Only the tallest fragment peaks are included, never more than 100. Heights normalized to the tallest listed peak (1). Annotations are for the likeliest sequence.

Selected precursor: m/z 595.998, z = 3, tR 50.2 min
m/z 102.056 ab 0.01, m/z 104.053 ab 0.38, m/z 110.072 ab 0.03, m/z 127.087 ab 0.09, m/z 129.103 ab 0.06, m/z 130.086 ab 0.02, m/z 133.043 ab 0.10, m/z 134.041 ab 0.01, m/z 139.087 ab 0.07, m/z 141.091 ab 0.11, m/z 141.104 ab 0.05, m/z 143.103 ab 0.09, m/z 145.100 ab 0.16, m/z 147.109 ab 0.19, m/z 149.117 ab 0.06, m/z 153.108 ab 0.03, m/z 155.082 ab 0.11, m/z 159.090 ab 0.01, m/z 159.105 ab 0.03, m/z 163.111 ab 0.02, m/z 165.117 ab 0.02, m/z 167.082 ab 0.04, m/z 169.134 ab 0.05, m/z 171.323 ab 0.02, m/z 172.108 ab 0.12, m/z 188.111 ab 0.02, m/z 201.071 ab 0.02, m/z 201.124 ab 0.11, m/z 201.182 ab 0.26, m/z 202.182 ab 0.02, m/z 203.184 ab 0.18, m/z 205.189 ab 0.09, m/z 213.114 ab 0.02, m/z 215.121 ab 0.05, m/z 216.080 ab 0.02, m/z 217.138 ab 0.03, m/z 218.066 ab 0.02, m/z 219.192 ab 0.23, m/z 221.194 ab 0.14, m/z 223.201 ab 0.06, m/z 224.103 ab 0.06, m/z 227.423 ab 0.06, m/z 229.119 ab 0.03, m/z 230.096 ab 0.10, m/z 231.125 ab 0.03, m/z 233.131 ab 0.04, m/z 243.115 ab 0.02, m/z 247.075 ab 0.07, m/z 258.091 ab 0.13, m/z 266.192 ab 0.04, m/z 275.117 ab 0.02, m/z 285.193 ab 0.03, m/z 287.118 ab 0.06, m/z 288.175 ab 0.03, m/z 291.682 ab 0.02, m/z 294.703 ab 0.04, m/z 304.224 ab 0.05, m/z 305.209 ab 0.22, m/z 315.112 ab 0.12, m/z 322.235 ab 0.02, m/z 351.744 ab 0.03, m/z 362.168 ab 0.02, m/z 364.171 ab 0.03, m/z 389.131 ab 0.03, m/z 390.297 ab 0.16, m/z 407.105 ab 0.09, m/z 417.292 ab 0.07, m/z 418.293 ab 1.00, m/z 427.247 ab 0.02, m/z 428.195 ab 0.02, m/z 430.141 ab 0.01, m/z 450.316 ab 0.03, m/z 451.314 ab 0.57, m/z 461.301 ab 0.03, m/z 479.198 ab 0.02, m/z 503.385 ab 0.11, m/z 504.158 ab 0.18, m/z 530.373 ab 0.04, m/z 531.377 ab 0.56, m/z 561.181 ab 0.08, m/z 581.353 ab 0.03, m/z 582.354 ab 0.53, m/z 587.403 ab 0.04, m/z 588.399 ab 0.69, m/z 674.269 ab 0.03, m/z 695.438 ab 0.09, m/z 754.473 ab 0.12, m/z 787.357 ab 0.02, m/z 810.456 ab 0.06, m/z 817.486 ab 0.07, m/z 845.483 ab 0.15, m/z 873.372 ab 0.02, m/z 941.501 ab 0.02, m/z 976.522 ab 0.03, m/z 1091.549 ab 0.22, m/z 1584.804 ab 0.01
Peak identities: 451.314 is y1; 582.354 is y2; 291.682 is y2++; 695.438 is y3; 810.456 is y4; 941.501 is y5; 418.293 is b1; 531.377 is b2; 588.399 is b3; 845.483 is b5; 976.522 is b6; 1091.549 is b7; 390.297 is a1; 503.385 is a2; 817.486 is a5; 127.087 is int GP-CO; 155.082 is int GP; 230.096 is int PC[+57.0215]-CO; 247.075 is int MD; 258.091 is int PC[+57.0215]; 315.112 is int GPC[+57.0215]; 389.131 is int PC[+57.0215]M; 407.105 is int C[+57.0215]MD; 428.195 is int LGPC[+57.0215]; 504.158 is int PC[+57.0215]MD; 104.053 is imm(M); 133.043 is imm(C(cam)); 305.209 is whole tag
Plausible peptides:
1. [+304.2054]-LLGPC[+57.0215]MDIMK[+304.2054], 99%
Modifications: an iTRAQ 8-plex tag on the N-terminus, carbamidomethylation on C5 and an iTRAQ 8-plex tag on K10
Cleavages seen: 8 of 9
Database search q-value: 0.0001
Residues the ladder does not order: P4-C5

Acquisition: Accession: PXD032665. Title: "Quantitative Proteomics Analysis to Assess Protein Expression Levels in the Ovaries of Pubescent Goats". Sample from Capra hircus. The sample: strain: Anhui white goat; material: ovary; itraq mix: prepubertal and pubertal ovaries. Protease for the digest: trypsin. Tandem mass spectra were obtained on Q Exactive HF.